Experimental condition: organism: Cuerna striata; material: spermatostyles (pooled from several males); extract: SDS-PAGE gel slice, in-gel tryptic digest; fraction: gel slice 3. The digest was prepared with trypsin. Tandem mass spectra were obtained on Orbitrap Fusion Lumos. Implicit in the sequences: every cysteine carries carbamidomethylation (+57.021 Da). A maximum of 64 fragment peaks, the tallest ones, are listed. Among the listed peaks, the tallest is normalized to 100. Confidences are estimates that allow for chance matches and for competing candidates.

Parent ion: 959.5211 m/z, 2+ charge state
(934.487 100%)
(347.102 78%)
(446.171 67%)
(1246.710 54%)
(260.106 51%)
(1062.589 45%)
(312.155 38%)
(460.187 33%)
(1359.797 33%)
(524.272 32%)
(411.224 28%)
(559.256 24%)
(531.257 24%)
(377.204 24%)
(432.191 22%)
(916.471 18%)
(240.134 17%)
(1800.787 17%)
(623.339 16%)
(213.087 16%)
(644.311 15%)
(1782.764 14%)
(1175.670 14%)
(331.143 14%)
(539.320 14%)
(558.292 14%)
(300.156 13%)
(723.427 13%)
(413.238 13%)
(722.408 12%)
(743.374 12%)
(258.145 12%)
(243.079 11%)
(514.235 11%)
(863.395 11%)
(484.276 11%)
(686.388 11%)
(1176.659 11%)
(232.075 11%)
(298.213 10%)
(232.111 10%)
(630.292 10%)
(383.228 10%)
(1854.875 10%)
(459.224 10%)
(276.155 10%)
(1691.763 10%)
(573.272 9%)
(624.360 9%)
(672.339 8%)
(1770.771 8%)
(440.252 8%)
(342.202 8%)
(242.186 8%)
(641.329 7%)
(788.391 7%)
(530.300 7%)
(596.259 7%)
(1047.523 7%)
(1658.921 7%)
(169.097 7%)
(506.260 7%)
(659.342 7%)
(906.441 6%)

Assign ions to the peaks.
276.155 y2 +EK; 377.204 y3 +T; 524.272 y4 +F; 623.339 y5 +V; 722.408 y6 +V; 934.487 y8 +PD; 1062.589 y9 +K; 1175.670 y10 +L; 1246.710 y11 +A; 1359.797 y12 +I; 1658.921 y15 +ADI; 260.106 b2 +VC; 331.143 b3 +A; 446.171 b4 +D; 559.256 b5 +I; 672.339 b6 +I; 743.374 b7 +A; 258.145 y2-18; 506.260 y4-18; 916.471 y8-18; 232.111 a2; 531.257 a5; 213.087 int(PD); 232.075 int(CA); 242.186 int(LK); 298.213 int(IIA); 300.156 int(ADI); 312.155 int(PDV); 342.202 int(DII); 347.102 int(CAD); 411.224 int(PDVV); 413.238 int(ADII); 440.252 int(KPDV); 460.187 int(CADI); 558.292 int(PDVVF); 659.342 int(PDVVFT)

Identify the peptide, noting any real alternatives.
VCADIIALKPDVVFTEK (confidence 0.99)

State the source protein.
T-complex protein 1 subunit gamma (g.27907, A0A1B6F2A8, Cuerna arida), residues 234 to 250.

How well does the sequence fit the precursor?
Compared with the calculated m/z (959.5213), the error amounts to -0.3 ppm.